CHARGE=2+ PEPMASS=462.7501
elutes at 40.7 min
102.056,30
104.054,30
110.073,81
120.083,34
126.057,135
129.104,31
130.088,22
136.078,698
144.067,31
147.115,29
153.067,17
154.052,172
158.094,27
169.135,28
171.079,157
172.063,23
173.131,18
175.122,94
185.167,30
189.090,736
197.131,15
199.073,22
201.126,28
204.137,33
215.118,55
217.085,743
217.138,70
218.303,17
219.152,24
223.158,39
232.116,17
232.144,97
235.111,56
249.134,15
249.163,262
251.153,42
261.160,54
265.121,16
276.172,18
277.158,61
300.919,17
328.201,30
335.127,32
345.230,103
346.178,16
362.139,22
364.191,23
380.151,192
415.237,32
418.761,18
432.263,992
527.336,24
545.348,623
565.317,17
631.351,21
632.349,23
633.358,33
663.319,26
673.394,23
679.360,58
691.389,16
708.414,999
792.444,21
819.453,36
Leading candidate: SEYISLGR
Reliability: almost certain
Mods: none | Chemical formula: C40H65N11O14 | Precursor error: +15.6 ppm | Backbone bonds with an ion: 6 of 7 | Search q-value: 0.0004
Ions assigned: Imm-E (102.056); Imm-Y (136.078); y1-17 (158.094); int(IS-28) (173.131); y1 (175.122); a2 (189.090); b2-18 (199.073); int(IS) (201.126); y2-17 (215.118); b2 (217.085); y2 (232.144); int(YI-28) (249.163); int(YI) (277.158); y3-17 (328.201); y3 (345.230); b3-18 (362.139); int(YIS) (364.191); b3 (380.151); y4-17 (415.237); y4 (432.263); y5-18 (527.336); y5 (545.348); y6-17 (691.389); y6 (708.414); y7-18 (819.453)

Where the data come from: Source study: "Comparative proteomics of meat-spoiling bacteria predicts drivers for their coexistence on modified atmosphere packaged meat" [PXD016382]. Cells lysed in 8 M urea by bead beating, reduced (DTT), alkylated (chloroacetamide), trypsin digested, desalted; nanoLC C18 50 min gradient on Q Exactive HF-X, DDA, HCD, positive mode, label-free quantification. The sample: material: bacterial cells; medium: meat simulation medium; time: exponential growth phase. The enzyme used for digestion was trypsin. Which instrument and fragmentation? Q Exactive HF-X and HCD.